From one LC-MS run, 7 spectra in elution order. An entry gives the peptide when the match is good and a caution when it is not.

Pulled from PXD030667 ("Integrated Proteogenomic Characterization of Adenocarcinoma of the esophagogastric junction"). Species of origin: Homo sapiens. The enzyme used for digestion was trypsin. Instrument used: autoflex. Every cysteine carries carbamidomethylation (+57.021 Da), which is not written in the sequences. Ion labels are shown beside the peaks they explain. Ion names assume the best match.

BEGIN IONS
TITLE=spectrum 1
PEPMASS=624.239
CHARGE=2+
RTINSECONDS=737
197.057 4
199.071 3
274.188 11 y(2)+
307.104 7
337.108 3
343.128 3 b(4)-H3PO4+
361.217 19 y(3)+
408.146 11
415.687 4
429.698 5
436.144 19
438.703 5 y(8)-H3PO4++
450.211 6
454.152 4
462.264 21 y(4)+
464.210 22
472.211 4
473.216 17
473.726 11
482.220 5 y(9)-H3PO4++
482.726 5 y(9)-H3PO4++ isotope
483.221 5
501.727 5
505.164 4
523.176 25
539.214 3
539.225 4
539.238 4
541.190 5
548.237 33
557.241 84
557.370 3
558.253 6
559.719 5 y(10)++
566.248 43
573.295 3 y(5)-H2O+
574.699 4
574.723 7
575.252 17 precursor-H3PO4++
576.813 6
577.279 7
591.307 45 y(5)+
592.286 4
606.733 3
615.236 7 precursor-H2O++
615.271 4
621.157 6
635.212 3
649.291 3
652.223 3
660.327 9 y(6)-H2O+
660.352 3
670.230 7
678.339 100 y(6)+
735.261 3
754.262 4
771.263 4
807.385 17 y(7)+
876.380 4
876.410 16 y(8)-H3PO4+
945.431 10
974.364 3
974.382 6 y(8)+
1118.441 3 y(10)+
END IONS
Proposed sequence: EGSS[Phospho]ESETSVR, 99%
Modified residues: phosphorylation on S4
Chemical formula: C44H75N14O26P
Explained intensity: 41%
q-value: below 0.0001
Order not fixed by the main ion series: G2-S3, V10-R11

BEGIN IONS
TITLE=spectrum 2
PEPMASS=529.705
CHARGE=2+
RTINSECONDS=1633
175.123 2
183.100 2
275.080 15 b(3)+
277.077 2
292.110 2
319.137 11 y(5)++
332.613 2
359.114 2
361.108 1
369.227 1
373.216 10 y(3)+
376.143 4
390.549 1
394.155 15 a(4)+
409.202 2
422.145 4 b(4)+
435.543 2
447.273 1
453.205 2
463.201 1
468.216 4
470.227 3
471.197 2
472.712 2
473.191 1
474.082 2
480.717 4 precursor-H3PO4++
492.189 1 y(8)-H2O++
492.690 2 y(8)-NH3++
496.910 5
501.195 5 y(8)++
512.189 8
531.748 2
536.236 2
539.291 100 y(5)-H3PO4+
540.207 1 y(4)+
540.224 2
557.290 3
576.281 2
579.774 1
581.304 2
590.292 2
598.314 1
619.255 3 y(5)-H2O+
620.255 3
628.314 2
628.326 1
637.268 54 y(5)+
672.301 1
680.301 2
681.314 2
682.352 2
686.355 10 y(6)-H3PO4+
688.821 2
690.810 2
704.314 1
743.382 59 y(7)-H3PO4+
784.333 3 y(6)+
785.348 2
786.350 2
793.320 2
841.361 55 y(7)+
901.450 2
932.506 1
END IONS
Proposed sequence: GCGFPS[Phospho]PTR, 98%
Modified residues: phosphorylation on S6
Chemical formula: C41H64N13O16PS
Explained intensity: 78%
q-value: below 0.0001
Order not fixed by the main ion series: P7-R9

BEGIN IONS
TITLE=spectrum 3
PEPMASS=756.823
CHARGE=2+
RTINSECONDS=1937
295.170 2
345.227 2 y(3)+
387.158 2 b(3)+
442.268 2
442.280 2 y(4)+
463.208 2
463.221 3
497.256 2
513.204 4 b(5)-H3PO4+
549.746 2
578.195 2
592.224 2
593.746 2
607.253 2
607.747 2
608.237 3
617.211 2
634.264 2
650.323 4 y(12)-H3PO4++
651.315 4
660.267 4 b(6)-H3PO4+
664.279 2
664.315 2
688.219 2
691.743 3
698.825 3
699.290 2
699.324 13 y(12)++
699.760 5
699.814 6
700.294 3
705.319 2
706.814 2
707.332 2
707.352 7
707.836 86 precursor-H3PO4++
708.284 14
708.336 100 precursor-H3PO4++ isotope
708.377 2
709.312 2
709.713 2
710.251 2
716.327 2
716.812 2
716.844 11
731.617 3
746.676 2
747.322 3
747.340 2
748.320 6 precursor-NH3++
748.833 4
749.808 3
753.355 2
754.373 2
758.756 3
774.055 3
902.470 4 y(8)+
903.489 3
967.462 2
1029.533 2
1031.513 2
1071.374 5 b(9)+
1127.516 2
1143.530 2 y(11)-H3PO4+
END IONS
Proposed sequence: DRDGS[Phospho]FPSEPGLR, 98%
Modified residues: phosphorylation on S5
Chemical formula: C60H94N19O25P
Explained intensity: 61%
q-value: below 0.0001
Order not fixed by the main ion series: R2-D3, G4-S5, F6-E9, G11-R13

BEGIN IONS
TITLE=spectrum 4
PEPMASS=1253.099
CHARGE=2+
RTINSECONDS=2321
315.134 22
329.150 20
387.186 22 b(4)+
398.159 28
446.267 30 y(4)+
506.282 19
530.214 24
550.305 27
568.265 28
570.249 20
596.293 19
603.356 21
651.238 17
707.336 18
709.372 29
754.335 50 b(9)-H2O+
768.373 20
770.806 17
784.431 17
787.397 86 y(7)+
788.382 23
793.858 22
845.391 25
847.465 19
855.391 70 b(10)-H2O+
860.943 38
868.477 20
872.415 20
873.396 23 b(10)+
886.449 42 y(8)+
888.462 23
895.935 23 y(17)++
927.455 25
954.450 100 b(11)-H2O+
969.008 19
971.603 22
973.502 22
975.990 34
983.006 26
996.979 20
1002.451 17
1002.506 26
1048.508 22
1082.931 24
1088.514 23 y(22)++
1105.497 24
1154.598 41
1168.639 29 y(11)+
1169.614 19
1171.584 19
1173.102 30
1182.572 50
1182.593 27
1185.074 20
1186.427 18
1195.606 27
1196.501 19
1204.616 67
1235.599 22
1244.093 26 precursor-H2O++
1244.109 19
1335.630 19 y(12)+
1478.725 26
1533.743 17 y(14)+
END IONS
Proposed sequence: ELSGGAEAGTVPTS[Phospho]PGKVPEDSLAR, 85% or anything else, 15%
Modified residues: phosphorylation on S14
Chemical formula: C102H170N29O42P
Explained intensity: 31%
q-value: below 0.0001
Order not fixed by the main ion series: E1-S3, G5-A8, G9-T10, P12-T13, P15-K17, P19-D21, S22-R25

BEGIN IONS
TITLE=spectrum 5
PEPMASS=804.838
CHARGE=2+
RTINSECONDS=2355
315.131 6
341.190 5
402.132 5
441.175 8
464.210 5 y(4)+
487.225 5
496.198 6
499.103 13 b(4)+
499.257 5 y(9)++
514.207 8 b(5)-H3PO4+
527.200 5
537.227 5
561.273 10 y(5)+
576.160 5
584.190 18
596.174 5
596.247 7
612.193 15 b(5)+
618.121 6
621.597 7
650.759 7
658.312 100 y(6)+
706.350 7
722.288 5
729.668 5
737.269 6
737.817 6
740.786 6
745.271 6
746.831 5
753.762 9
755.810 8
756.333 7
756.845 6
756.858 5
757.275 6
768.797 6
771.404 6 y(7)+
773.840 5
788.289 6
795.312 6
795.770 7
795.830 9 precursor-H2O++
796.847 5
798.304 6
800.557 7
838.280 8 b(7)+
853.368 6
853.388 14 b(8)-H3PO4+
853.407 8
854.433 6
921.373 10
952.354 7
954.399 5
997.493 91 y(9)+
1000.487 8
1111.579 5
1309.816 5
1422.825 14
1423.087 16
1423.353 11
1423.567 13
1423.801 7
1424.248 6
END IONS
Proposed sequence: TDS[Phospho]DIPEIPPSSDR, 60% or T[Phospho]DSDIPEIPPSSDR, 30%
Localization is not certain.

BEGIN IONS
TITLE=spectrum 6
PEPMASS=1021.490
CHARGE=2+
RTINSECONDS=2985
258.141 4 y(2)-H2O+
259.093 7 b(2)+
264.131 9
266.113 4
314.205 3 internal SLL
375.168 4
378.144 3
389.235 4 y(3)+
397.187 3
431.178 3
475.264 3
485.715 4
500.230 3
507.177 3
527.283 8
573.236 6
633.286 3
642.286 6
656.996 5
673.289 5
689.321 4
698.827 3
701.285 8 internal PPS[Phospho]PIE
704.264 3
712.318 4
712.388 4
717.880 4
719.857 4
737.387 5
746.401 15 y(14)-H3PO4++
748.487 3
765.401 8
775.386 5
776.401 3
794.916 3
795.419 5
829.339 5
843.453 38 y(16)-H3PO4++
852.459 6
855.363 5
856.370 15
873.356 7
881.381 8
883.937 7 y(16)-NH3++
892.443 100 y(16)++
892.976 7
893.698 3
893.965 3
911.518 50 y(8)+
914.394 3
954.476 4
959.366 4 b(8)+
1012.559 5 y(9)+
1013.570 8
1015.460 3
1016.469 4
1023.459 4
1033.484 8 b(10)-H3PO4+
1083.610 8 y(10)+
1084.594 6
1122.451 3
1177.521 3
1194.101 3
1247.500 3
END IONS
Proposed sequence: EEPPS[Phospho]PIEATPPQSLLEK, 90%
Modified residues: phosphorylation on S5
Chemical formula: C87H141N20O34P
Explained intensity: 53%
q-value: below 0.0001
Order not fixed by the main ion series: P3-E8, P11-L15, L16-K18

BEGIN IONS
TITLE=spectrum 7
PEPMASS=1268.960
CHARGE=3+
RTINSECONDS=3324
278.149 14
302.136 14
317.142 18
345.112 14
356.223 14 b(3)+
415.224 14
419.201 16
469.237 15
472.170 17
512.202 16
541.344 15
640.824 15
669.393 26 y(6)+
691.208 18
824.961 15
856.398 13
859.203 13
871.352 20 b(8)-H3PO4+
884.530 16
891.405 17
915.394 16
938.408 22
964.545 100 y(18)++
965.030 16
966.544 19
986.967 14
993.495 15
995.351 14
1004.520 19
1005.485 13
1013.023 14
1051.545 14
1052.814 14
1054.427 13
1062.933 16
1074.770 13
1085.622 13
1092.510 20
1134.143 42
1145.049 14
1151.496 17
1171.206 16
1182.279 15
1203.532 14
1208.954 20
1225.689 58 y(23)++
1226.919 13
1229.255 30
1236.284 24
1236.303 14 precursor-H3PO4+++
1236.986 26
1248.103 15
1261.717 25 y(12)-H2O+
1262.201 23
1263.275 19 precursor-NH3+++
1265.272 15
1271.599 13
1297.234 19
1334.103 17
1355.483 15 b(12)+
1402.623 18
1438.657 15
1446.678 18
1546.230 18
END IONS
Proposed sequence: LLEDS[Phospho]DSEDEAAPSPLQPALRPNPTAILDEAPKPK, 30% or LLEDSDS[Phospho]EDEAAPSPLQPALRPNPTAILDEAPKPK, 30% or anything else, 40%
Localization is not certain.